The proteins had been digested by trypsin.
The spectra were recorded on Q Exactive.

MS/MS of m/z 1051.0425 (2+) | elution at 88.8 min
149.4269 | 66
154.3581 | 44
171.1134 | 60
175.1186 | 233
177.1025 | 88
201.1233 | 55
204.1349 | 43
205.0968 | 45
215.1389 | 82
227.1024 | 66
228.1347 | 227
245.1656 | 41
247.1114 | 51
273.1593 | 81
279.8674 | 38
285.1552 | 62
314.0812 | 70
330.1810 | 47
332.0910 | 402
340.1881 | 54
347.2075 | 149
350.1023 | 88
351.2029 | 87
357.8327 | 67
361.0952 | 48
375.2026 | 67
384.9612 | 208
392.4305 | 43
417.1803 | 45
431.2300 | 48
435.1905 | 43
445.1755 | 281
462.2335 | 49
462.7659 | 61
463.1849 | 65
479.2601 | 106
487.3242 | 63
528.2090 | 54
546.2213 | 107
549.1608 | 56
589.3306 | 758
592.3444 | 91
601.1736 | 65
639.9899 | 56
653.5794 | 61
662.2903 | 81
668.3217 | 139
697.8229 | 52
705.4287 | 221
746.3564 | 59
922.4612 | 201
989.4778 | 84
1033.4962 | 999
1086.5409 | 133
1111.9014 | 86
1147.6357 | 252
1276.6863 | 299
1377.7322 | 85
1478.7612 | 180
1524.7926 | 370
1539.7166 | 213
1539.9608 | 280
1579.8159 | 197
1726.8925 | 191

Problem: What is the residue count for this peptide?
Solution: Residue count: 19.

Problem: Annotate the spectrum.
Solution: 351.2029 y3 +GFK; 479.2601 y4 +Q; 592.3444 y5 +L; 705.4287 y6 +L; 1147.6357 y10; 1276.6863 y11 +E; 1377.7322 y12 +T; 1478.7612 y13 +T; 1579.8159 y14 +T; 1726.8925 y15 +F; 171.1134 b2 +GL; 228.1347 b3 +G; 375.2026 b4 +F; 462.2335 y4-NH3; 347.2075 a4

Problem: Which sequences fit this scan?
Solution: GLGFFTTTEAEEILLQGFK
How sure: high, 99%
Next best: -